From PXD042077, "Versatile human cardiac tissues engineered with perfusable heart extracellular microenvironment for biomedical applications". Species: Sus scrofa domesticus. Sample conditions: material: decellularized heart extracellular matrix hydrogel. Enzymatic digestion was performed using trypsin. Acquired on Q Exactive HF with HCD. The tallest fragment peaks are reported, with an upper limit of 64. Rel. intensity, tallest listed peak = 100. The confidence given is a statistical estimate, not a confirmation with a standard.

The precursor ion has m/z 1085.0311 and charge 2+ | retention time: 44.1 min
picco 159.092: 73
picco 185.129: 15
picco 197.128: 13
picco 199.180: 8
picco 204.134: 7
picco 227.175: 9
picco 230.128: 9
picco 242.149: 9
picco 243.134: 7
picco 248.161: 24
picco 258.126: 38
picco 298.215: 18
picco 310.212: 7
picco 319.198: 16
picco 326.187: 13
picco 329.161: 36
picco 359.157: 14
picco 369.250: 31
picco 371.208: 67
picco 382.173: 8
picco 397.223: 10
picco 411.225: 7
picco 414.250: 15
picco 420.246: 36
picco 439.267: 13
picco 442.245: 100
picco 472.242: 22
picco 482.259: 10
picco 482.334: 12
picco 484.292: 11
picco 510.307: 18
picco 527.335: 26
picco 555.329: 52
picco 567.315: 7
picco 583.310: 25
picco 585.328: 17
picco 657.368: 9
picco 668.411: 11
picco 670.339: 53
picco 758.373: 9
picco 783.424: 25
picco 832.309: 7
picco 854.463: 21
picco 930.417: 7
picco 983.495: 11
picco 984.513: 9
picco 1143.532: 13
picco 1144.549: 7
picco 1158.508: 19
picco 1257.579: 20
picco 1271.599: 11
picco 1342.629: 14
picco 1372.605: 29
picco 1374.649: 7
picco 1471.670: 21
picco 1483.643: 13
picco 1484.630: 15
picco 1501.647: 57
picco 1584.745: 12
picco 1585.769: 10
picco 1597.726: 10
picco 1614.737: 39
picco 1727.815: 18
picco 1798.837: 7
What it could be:
#1 LAWALIEDNC(+57.02)EALSYTATK (prob. 0.99)
Modifications: carbamidomethylation on C10; Matched intensity: 70%; Precursor neutral mass: 2168.048 Da
Matched peaks: y2 248.161; y3 319.198; y4 420.246; y5 583.310; y6 670.339; y7 783.424; y8 854.463; y10 1143.532; y11 1257.579; y12 1372.605; y13 1501.647; y14 1614.737; y15 1727.815; b2 185.129; b3 371.208; b4 442.245; b5 555.329; b6 668.411; y13-H2O 1483.643; y13-NH3 1484.630; a4 414.250; a5 527.335; int. LI-CO 199.180; int. LI 227.175; int. AW-CO 230.128; int. IE 243.134; int. AW 258.126; int. ALI 298.215; int. AWA 329.161; int. WALI 484.292; W immonium 159.092